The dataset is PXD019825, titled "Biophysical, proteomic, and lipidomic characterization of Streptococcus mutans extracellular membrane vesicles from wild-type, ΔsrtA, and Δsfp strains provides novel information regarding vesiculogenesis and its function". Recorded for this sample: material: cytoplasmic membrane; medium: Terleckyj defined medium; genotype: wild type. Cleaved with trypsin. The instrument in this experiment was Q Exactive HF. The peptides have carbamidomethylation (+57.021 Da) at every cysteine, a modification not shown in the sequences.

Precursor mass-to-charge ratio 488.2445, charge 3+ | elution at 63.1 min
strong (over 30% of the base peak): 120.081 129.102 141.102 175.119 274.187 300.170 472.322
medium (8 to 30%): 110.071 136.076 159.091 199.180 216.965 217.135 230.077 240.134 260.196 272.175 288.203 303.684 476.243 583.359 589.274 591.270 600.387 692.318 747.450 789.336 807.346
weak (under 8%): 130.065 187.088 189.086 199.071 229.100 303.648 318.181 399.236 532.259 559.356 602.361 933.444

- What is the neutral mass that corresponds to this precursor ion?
  Evaluating 3 × (m/z − 1.00728) gives 1461.712 Da.

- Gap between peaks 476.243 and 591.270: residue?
  Observed difference: 115.027. Matching residue: aspartate (D). Residue mass: 115.027.

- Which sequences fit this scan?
  LWVASVDTDSDVR, secure, 99%

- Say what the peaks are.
  159.091 imm(W), 175.119 y1, 272.175 a2, 274.187 y2, 300.170 b2, 399.236 b3, 476.243 y4, 591.270 y5, 692.318 y6, 789.336 y7-H2O, 807.346 y7

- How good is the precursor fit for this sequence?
  Since the calculated m/z is 488.2439, the error works out to +1.2 ppm.

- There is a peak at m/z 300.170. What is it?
  The ion at m/z 300.170 is b2, corresponding to the first 2 residues (LW), charge 1+.